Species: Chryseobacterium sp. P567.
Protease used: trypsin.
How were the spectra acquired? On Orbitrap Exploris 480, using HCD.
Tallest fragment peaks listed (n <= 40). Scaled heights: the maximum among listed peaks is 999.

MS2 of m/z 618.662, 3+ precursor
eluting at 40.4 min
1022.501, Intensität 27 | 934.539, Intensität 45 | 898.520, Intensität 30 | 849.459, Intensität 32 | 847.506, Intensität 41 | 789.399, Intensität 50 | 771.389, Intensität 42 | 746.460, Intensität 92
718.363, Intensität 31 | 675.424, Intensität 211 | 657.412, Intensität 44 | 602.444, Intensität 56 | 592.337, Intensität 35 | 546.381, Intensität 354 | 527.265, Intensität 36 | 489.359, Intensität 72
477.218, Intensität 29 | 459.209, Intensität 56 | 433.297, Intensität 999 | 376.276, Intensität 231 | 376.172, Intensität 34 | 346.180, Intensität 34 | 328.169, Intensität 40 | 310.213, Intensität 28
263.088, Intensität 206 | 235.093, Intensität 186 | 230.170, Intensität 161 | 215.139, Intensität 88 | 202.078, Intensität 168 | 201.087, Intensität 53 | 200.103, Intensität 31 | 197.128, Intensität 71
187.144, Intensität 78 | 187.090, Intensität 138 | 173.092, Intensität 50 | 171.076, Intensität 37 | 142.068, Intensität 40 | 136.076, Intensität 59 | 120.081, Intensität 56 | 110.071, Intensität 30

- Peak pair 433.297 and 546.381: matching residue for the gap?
  Measured gap 113.084 versus residue mass 113.084: a match to leucine or isoleucine (L/I).

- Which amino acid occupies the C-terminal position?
  Lysine (K).

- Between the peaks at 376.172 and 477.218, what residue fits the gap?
  Gap 101.046: threonine (T), residue mass 101.048.

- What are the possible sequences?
  MMITLAGAMSTAELGK[+229.1629] [firm]

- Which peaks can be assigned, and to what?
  {"internal TA": 173.09, "internal IT-CO": 187.14, "internal IT-H2O": 197.13, "internal AGA": 200.10, "internal AE": 201.09, "internal IT": 215.14, "cleaved tag": 230.17, "a2+": 235.09, "b2+": 263.09, "internal MIT-H2O": 328.17, "internal MIT": 346.18, "b3+": 376.17, "y1+": 376.28, "y2+": 433.30, "b4-H2O+": 459.21, "b4+": 477.22, "y3+": 546.38, "y4-H2O+": 657.41, "y4+": 675.42, "b7+": 718.36, "y5+": 746.46, "b8-H2O+": 771.39, "b8+": 789.40, "y6+": 847.51, "y7+": 934.54}

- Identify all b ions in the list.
  b2, b3, b4, b7 and b8.